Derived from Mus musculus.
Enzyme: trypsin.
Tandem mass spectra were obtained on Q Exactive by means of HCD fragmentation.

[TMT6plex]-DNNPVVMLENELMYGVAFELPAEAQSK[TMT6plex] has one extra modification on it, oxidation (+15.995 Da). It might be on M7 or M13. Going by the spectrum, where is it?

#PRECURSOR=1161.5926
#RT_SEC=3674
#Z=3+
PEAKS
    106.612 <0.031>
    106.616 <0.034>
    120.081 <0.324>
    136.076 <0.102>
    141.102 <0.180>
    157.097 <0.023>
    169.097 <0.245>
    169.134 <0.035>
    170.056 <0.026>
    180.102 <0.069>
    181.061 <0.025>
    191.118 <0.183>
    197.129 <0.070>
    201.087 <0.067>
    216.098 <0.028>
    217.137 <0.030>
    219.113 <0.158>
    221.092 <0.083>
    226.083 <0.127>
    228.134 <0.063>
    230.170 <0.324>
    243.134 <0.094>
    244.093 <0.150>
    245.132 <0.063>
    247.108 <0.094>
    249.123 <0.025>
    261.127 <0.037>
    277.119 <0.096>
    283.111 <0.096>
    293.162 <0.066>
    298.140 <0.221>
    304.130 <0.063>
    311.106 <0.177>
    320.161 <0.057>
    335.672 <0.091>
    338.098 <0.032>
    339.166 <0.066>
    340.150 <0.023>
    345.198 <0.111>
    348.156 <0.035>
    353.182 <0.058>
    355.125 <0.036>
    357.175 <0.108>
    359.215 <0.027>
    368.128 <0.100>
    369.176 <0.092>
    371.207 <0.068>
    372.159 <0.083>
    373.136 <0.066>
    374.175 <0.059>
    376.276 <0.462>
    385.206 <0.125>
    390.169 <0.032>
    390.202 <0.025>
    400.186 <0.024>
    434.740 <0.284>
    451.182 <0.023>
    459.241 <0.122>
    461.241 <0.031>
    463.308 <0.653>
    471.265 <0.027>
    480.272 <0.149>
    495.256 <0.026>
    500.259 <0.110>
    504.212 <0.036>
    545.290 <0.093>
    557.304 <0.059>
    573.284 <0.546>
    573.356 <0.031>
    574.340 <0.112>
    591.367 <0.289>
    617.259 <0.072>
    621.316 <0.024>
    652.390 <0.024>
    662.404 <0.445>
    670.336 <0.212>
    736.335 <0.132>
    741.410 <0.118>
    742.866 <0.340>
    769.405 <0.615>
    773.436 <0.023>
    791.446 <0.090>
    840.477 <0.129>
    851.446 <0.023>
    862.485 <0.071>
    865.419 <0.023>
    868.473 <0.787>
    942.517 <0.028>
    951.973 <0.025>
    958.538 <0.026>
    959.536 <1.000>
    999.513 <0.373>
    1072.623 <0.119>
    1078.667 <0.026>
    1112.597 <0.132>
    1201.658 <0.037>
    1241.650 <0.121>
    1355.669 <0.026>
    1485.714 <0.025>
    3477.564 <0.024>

Placement on M13 fits b7 at 999.513, b8 at 1112.597 and b9 at 1241.650; placement on M7 does not. Localized to M13: [TMT6plex]-DNNPVVMLENELM[Oxidation]YGVAFELPAEAQSK[TMT6plex].

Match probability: 99%
Assignments:
120.08  immonium F
136.08  immonium Y
141.10  int(PA-CO)
157.10  int(GV)
169.10  int(PA)
169.13  int(PV-CO)
191.12  int(AF-CO)
197.13  int(PV)
201.09  int(AE)
216.10  int(QS)
217.14  int(ML-CO)
219.11  int(AF)
221.09  int(YG)
226.08  int(EN-H2O)
228.13  int(GVA)
230.17  whole tag
243.13  int(LE)
244.09  int(EN)
245.13  int(ML)
249.12  int(FE-CO)
261.13  int(LM[Oxidation])
277.12  int(FE)
283.11  int(M[Oxidation]Y-CO)
298.14  int(PAE)
311.11  int(M[Oxidation]Y)
320.16  int(YGV)
339.17  int(LEN-H2O)
345.20  b1
348.16  int(AFE)
355.13  int(ENE-H2O)
357.18  int(LEN)
368.13  int(M[Oxidation]YG)
369.18  int(PAEA)
372.16  int(ELM[Oxidation]-H2O)
373.14  int(ENE)
374.18  int(MLE)
376.28  y1
390.17  int(ELM[Oxidation])
390.20  int(FEL)
400.19  int(AEAQ)
459.24  b2
461.24  int(AFEL)
463.31  y2
471.27  y7-H2O^2+
480.27  y7^2+
504.21  int(NELM[Oxidation])
545.29  a3
573.28  b3
573.36  y3-H2O
574.34  y3-NH3
591.37  y3
662.40  y4
670.34  b4
741.41  a5
769.41  b5
773.44  y5-H2O
791.45  y5
840.48  a6
851.45  b6-NH3
862.49  y6
868.47  b6
942.52  y7-NH3
959.54  y7
999.51  b7
1072.62  y8
1112.60  b8
1201.66  y9
1241.65  b9